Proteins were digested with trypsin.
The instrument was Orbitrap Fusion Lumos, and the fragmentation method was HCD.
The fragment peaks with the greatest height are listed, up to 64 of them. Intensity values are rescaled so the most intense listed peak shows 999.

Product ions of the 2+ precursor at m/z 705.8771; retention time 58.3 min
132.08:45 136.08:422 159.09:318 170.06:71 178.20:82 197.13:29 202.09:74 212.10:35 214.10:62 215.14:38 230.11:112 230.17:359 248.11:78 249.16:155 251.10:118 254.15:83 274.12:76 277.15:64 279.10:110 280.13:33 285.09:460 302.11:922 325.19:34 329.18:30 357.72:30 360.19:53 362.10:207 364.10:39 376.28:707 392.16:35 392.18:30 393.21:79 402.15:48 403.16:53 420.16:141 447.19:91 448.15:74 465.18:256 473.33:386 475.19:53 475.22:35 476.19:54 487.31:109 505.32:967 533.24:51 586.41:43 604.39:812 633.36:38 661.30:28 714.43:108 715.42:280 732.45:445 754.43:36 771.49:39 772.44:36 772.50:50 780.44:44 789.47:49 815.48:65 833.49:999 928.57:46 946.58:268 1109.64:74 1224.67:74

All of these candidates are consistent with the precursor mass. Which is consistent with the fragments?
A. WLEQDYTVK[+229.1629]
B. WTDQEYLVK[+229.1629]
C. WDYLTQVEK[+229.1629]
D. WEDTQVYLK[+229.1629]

It's C: WDYLTQVEK[+229.1629].

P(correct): 99%
Assigned peaks: 136.08 [imm(Y)], 159.09 [imm(W)], 197.13 [internal LT-H2O], 212.10 [internal TQ-H2O], 215.14 [internal LT], 230.11 [internal TQ], 230.17 [whole tag], 249.16 [internal YL-CO], 251.10 [internal DY-CO], 274.12 [a2+], 277.15 [internal YL], 279.10 [internal DY], 302.11 [b2+], 329.18 [internal TQV], 357.72 [y4-H2O++], 376.28 [y1+], 392.18 [internal DYL], 465.18 [b3+], 487.31 [y2-H2O+], 505.32 [y2+], 604.39 [y3+], 661.30 [b5-H2O+], 714.43 [y4-H2O+], 715.42 [y4-NH3+], 732.45 [y4+], 815.48 [y5-H2O+], 833.49 [y5+], 928.57 [y6-H2O+], 946.58 [y6+], 1109.64 [y7+], 1224.67 [y8+]